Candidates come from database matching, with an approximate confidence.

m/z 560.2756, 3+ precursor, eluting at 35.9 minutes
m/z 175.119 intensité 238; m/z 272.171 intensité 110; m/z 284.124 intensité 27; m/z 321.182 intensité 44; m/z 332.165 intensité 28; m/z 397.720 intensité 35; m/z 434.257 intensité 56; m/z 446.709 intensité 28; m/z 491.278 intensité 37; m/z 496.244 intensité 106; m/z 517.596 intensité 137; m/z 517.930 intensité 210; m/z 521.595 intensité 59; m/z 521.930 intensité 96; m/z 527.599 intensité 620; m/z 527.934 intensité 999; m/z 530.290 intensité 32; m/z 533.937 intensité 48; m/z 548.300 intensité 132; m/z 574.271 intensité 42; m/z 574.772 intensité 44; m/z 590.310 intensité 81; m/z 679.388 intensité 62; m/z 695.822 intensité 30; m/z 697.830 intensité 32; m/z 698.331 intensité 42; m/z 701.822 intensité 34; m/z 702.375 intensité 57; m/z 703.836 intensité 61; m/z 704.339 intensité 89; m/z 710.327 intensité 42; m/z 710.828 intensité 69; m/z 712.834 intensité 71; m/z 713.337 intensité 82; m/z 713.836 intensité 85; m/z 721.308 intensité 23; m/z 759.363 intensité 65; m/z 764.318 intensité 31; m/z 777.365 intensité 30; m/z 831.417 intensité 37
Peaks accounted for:
175.119	y1
272.171	y2
332.165	y5(2+)
491.278	b2
530.290	b3-18
548.300	b3
679.388	y7-98
702.375	b5
777.365	y7
831.417	b6
Match: (+304.21)-GEGPGEAGGPLT(+79.97)PR 0.98
Monoisotopic mass: 1677.8048 Da
Precursor mass error: +0.1 ppm
Bond coverage: 8 of 13
Source protein: ETS domain-containing transcription factor ERF (ERF, P50548)
Organism: Homo sapiens
Measured neutral mass: 1677.805 Da
Order not fixed by the main ion series: G1-E2, P4-G5, P10-T12

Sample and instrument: Species of origin: Homo sapiens. Sample conditions: run type: fraction series; extract: Fe-NTA phosphopeptide enrichment; fraction: 17. Protein digestion was performed with trypsin. The measurements used Orbitrap Ascend as the mass spectrometer and HCD for fragmentation.